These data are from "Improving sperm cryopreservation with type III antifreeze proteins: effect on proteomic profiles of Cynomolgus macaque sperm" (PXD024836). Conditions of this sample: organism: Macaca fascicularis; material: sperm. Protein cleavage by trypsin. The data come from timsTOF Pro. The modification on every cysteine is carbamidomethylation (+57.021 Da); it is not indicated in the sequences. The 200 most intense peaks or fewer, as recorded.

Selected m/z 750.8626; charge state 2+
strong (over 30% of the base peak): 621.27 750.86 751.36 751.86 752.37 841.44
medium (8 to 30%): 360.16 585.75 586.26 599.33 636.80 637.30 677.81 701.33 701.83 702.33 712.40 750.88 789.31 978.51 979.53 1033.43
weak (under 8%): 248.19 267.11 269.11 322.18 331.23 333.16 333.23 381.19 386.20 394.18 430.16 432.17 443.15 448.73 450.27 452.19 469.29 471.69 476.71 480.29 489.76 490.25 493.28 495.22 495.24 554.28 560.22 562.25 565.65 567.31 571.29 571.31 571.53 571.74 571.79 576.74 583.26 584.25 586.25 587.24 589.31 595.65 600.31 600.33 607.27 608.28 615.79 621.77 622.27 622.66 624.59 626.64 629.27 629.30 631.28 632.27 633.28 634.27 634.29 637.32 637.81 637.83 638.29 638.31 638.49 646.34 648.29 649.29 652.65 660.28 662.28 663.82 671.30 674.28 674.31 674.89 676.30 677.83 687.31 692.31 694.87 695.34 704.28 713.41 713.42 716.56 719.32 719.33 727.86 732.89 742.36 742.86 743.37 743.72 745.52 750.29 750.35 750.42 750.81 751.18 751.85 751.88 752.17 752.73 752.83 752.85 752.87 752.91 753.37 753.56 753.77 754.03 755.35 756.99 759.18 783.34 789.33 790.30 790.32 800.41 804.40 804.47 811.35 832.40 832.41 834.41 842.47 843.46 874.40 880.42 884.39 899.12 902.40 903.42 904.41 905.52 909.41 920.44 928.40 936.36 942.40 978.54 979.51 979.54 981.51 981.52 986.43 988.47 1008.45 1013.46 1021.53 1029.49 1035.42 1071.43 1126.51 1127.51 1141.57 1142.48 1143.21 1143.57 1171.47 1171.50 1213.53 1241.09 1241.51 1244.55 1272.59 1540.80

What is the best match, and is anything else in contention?
VEMYHEIMHALK
Assignment confidence: near certain

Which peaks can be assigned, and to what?
751.36: prec++ M+1
750.86: prec++
751.86: prec++ M+2
752.37: prec++ M+3
621.27: b10++
841.44: y7
978.51: y8
636.80: y10++
701.83: y11++ M+1
1033.43: b8
360.16: b3
702.33: y11++ M+2
789.31: b6
585.75: b9++
701.33: y11++
599.33: y5
637.30: y10++ M+1
712.40: y6
637.81: y10++ M+2
902.40: b7
660.28: b5
1241.51: b10
979.51: y8 M+1
586.25: b9++ M+1
576.74: b9-H2O++
1141.57: y9
432.17: internal MYH
621.77: b10++ M+1
677.83: b11++
638.31: y10++ M+3
331.23: y3
742.36: prec-NH3++
874.40: a7
1272.59: y10
713.41: y6 M+1
571.29: y9++
600.33: y5 M+1
790.32: b6 M+1
884.39: b7-H2O
692.31: y11-H2O++
489.76: y8++
1213.53: a10

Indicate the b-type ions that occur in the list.
b3, b5, b6, b7, b8, b9, b10 and b11.

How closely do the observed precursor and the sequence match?
Expected m/z 750.8705; deviation -10.6 ppm.

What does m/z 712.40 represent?
Peak m/z 712.40 -> y6: the last 6 residues (IMHALK), charge 1+.